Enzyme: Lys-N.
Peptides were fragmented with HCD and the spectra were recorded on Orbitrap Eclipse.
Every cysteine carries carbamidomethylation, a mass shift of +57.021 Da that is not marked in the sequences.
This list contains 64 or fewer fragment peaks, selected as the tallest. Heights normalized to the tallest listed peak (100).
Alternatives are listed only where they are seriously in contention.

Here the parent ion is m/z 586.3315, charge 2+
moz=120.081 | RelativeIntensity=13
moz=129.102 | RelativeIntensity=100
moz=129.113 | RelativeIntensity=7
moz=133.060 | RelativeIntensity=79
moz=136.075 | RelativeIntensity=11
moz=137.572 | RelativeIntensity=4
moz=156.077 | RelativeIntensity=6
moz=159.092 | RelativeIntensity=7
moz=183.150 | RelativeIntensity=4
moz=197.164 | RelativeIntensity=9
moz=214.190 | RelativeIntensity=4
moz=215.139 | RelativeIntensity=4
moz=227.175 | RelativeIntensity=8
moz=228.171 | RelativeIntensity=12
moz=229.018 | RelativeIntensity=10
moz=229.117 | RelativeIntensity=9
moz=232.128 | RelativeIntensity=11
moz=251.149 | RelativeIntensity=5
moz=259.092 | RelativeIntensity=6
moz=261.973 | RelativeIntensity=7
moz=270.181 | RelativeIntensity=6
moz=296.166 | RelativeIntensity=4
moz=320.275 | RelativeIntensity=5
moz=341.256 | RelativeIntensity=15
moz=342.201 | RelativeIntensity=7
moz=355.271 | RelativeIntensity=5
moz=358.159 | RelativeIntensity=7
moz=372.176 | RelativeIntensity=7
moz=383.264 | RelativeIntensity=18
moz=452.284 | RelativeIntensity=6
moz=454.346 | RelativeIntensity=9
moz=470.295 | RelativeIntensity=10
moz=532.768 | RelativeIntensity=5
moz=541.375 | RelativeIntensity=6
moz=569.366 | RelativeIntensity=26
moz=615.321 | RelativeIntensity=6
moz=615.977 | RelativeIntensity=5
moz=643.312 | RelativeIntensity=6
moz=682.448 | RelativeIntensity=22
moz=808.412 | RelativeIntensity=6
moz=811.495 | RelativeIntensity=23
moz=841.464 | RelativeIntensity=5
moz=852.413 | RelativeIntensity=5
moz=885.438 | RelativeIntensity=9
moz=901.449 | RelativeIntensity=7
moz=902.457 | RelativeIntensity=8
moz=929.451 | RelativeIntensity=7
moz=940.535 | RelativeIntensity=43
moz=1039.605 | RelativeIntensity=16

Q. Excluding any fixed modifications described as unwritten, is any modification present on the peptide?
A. No modification to report.

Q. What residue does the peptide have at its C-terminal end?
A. Residue: asparagine (N).

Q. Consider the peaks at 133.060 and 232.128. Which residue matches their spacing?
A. A residue mass of 99.068, that of valine (V), matches the observed gap of 99.068.

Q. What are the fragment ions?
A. 133.060 (y1) | 940.535 (b8) | 569.366 (b5) | 811.495 (b7) | 682.448 (b6) | 1039.605 (b9) | 341.256 (b3) | 232.128 (y2) | 470.295 (b4) | 229.117 (internal-VE) | 342.201 (internal-LVE) | 372.176 (internal-IEE) | 358.159 (internal-EEV) | 259.092 (internal-EE) | 452.284 (b4-H2O) | 541.375 (a5) | 214.190 (a2)

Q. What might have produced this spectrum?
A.
  KLVEVIEEVN [confident]

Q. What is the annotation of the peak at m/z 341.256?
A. The m/z 341.256 peak is b3, meaning the first 3 residues (KLV), charge 1+.